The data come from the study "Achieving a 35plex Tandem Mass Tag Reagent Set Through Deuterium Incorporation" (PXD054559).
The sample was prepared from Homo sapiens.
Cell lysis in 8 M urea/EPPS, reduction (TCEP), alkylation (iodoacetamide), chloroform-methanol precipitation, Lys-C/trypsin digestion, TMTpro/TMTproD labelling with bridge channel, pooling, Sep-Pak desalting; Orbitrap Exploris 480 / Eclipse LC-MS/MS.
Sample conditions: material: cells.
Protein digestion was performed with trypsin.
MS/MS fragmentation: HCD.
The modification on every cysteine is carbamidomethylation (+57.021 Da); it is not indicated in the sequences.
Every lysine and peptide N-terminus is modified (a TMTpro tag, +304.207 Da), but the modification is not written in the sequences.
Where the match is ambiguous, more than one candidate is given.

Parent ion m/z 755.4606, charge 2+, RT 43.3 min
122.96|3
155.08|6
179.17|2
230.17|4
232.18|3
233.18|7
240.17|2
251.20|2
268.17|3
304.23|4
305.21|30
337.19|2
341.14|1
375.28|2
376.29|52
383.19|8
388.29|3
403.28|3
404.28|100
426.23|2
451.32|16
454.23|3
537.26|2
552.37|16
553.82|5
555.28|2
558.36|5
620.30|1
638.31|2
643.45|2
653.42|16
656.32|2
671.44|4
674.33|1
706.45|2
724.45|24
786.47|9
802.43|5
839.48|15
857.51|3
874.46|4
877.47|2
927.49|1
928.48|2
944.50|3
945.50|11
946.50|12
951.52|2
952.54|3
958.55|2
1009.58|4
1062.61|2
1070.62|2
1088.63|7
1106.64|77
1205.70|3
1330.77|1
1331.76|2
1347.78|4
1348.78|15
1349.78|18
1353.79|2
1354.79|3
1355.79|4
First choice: VPGIDATTK (very strong, 99%)
Modifications: only the fixed ones
Theoretical neutral mass: 1508.9059 Da
Error: +0.5 ppm
Matched intensity: 73%
Cleavages seen: 8 of 8
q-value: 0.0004
Source protein: Neuroblast differentiation-associated protein AHNAK (AHNAK, Q09666)
Observed mass: 1508.907 Da
Peak annotations: 451.32 = y1 | 552.37 = y2 | 653.42 = y3 | 724.45 = y4 | 839.48 = y5 | 1009.58 = y7 | 1106.64 = y8 | 553.82 = y8^2+ | 404.28 = b1 | 558.36 = b3 | 671.44 = b4 | 786.47 = b5 | 857.51 = b6 | 958.55 = b7 | 706.45 = y4-18 | 1088.63 = y8-18 | 376.29 = a1 | 643.45 = a4 | 155.08 = int PG | 268.17 = int PGI | 383.19 = int PGID | 454.23 = int PGIDA | 555.28 = int PGIDAT | 305.21 = intact tag